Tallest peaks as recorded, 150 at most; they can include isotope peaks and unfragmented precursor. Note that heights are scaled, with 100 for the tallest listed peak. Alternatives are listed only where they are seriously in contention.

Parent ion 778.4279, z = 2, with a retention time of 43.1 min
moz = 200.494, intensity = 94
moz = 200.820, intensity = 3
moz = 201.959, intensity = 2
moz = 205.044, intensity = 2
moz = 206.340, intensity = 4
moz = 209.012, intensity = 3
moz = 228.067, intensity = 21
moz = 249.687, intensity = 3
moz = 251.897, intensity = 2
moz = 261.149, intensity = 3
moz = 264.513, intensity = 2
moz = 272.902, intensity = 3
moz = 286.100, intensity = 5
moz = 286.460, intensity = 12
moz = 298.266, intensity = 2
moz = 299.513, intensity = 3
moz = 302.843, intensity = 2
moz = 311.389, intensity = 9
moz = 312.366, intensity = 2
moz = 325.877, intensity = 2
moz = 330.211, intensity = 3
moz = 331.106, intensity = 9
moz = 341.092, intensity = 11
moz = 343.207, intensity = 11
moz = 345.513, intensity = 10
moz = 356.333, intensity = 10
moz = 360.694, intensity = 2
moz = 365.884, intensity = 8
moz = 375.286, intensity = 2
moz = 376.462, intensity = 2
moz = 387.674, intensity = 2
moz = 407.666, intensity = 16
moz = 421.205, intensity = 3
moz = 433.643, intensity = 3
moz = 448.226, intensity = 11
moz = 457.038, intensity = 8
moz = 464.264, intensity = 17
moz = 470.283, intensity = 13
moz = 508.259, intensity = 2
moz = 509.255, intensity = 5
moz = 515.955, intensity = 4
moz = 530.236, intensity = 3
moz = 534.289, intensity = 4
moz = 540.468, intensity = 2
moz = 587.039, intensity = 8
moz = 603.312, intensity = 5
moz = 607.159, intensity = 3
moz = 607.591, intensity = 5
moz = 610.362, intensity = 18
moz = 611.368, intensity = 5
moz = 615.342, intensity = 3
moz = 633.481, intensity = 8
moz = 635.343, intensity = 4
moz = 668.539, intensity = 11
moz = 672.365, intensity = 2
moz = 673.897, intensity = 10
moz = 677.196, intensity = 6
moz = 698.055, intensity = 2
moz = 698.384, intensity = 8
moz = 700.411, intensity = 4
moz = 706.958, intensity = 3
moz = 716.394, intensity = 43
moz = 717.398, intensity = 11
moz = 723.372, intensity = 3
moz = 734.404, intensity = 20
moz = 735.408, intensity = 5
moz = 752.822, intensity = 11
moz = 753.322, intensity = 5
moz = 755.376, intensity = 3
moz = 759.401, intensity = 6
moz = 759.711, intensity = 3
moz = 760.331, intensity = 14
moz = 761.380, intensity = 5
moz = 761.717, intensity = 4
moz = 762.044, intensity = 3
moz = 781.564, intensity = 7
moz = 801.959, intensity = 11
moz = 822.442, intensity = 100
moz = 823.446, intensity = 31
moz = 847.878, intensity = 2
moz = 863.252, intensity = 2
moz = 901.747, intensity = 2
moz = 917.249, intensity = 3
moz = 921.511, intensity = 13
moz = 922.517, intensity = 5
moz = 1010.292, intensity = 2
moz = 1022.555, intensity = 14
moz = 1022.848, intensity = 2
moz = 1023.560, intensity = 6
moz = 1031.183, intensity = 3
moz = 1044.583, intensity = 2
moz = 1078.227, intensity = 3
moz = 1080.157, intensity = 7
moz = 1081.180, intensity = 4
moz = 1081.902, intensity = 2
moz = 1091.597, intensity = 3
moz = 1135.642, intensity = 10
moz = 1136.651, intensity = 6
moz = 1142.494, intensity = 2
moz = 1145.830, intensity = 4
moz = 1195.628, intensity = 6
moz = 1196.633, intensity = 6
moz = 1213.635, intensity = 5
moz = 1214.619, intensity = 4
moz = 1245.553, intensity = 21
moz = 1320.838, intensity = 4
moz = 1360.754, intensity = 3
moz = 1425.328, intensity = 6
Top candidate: YTGVLTVPDPAVPAR
Probability: 0.90
Mods: none; Monoisotopic mass: 1554.8406 Da; Precursor error: +0.4 ppm; Share of listed intensity explained: 37%; Cleavages seen: 6 of 14; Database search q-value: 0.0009; Source protein: Lipocalin/cytosolic fatty-acid binding domain-containing protein (A0A8R2AL08); Position in protein: 92-106; Stretches of unproven order: Y1-V4, P8-D9, P10-V12, P13-R15
Peak labels: 343.207: y3, 421.205: b4, 534.289: b5, 610.362: y6, 611.368: y6+i, 635.343: b6, 716.394: b7-18, 717.398: b7-18+i, 734.404: b7, 735.408: b7+i, 822.442: y8, 823.446: y8+i, 921.511: y9, 922.517: y9+i, 1022.555: y10, 1023.560: y10+i, 1135.642: y11, 1136.651: y11+i, 1195.628: b12-18, 1196.633: b12-18+i, 1213.635: b12

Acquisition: The sample was obtained from Bombyx mori. Protease: trypsin. Instrument | LTQ Orbitrap.